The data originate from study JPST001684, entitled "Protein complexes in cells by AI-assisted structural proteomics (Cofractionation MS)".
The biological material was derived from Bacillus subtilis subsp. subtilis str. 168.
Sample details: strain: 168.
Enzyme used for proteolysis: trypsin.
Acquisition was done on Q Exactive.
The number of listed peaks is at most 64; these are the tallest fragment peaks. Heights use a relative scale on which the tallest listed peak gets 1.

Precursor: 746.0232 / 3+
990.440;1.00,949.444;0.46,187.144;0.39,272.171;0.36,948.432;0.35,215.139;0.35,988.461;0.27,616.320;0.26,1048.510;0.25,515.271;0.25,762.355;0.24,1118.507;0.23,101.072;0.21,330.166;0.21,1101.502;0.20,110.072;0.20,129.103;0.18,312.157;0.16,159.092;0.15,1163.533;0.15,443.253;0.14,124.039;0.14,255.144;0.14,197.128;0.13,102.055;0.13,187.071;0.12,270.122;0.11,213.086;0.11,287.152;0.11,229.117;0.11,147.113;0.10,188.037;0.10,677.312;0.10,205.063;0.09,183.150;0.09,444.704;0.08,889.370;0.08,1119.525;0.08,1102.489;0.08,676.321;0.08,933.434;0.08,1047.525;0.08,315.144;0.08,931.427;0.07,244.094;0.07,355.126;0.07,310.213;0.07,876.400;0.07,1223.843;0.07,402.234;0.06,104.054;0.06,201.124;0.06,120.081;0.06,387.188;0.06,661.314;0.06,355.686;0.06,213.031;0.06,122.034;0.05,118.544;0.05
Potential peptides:
  QWIEHPDVIQGGEMTGWPR (0.90)
Theoretical neutral mass: 2235.0531 Da; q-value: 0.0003; Protein: Putative adenine deaminase YerA (yerA, O34909); Taxon: Bacillus subtilis; Precursor neutral mass: 2235.048 Da; Order not shown by the fragments: Q1-W2, I3-I9, E13-M14, G16-W17, P18-R19
Labelled peaks: 101.072 (a1), 102.055 (immonium E), 104.054 (immonium M), 110.072 (immonium H), 159.092 (immonium W), 187.071 (int(GE)), 213.086 (int(PD)), 244.094 (int(GGE)), 255.144 (y2-17), 272.171 (y2), 287.152 (a2), 312.157 (int(PDV)), 315.144 (b2), 387.188 (b6-18^2+), 444.704 (b7-18^2+), 515.271 (y4), 616.320 (y5), 676.321 (b5-18), 876.400 (y7), 990.440 (y9), 1118.507 (y10)